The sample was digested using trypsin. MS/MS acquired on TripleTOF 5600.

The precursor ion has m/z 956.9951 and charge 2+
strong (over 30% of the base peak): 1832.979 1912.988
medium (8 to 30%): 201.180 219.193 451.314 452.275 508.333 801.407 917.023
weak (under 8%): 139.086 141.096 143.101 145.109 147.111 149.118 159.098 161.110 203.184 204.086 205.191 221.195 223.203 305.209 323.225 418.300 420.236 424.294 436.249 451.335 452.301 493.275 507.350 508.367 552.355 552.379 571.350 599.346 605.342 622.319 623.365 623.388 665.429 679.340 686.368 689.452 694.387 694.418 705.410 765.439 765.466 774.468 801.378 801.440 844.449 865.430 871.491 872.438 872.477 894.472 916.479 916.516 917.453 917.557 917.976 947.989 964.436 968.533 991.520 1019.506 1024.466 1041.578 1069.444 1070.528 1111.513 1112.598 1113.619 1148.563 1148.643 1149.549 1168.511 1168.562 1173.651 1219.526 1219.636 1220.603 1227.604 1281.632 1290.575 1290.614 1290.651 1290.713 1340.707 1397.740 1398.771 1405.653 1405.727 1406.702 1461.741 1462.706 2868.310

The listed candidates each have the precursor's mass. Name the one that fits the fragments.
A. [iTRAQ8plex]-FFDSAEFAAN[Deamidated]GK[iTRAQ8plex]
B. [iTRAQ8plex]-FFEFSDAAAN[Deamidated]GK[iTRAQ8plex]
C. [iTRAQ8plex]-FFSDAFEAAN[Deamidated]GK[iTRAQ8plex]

The answer is C, [iTRAQ8plex]-FFSDAFEAAN[Deamidated]GK[iTRAQ8plex].

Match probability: 0.99
Peaks accounted for: 305.209 [whole tag], 424.294 [a1], 451.314 [y1], 452.275 [b1], 508.333 [y2], 571.350 [a2], 599.346 [b2], 623.365 [y3], 686.368 [b3], 694.387 [y4], 765.439 [y5], 801.407 [b4], 844.449 [a5], 872.438 [b5], 894.472 [y6], 947.989 [precursor-H2O²⁺], 1019.506 [b6], 1112.598 [y8], 1148.563 [b7], 1227.604 [y9], 1290.614 [b9], 1405.653 [b10], 1461.741 [y11], 1462.706 [b11], 1912.988 [precursor]